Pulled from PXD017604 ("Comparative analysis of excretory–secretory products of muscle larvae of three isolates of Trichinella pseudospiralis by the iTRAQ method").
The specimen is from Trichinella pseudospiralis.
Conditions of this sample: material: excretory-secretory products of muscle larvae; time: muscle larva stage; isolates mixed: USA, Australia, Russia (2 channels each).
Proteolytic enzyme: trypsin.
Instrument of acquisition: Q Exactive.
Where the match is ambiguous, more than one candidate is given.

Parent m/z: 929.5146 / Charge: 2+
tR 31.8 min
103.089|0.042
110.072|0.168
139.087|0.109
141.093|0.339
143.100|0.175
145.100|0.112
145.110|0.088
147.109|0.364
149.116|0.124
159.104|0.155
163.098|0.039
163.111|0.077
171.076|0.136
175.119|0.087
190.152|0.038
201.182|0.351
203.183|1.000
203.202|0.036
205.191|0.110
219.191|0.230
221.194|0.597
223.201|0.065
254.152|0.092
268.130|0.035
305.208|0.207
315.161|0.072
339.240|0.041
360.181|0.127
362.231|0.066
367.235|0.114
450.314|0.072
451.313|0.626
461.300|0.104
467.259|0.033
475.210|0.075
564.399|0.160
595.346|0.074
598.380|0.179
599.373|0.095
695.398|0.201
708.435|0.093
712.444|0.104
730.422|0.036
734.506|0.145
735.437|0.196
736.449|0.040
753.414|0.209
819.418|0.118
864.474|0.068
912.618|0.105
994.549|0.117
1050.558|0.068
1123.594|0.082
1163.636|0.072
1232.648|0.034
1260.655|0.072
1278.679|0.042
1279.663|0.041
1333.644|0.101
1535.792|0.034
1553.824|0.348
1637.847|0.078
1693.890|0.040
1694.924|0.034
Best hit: FK(itraq8)DLGEEHFK(itraq8) - very high, 99%
Monoisotopic mass: 1857.0246 Da; Bond coverage: 7 of 9; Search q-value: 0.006; Species: Bos taurus
Labelled peaks: 110.072 is H immonium, 451.313 is y1, 598.380 is y2, 695.398 is b3, 735.437 is y3, 864.474 is y4, 994.549 is b6, 1050.558 is y6, 1123.594 is b7, 1163.636 is y7, 1232.648 is a8, 1260.655 is b8, 1278.679 is y8